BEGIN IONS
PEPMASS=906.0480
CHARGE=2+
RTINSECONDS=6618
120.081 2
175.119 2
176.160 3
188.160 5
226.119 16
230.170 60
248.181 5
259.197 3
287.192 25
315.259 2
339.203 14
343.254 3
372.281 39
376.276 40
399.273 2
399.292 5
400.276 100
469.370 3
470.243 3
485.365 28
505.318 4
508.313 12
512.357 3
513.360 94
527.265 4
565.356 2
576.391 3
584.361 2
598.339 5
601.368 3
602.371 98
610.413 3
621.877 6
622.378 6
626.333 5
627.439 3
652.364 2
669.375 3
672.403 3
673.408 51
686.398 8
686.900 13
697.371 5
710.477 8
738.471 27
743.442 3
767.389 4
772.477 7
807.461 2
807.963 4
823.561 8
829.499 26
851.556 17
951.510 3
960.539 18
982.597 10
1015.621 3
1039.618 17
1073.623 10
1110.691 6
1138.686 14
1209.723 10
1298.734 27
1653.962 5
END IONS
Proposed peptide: [+229.1629]-GLLPQLMGVAPEK[+229.1629] - confident, 99%
Chemical formula: C77[13C]8H145N17[15N]2O21S
Mass error: +1.2 ppm
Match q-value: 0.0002
Precursor neutral mass: 1810.081 Da
Order not fixed by the main ion series: none
Fragment ions: 376.276 y1; 505.318 y2; 602.371 y3; 673.408 y4; 772.477 y5; 829.499 y6; 960.539 y7; 1073.623 y8; 1298.734 y10; 287.192 b1; 400.276 b2; 513.360 b3; 610.413 b4; 738.471 b5; 851.556 b6; 982.597 b7; 1039.618 b8; 1138.686 b9; 1209.723 b10; 584.361 y3-H2O; 259.197 a1; 372.281 a2; 485.365 a3; 710.477 a5; 823.561 a6; 1110.691 a9; 226.119 int. PQ; 339.203 int. LPQ; 470.243 int. PQLM; 527.265 int. PQLMG; 626.333 int. PQLMGV; 230.170 intact tag

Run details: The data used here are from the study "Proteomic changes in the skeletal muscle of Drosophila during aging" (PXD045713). This one is from Drosophila melanogaster. Conditions of this sample: run type: fraction series; strain: w1118; material: thorax (skeletal muscle), male; mixed conditions: age 1 week and 8 weeks; fraction: 15. Peptides were generated by digestion with trypsin. Instrument used: Orbitrap Fusion. Fragmentation used: HCD.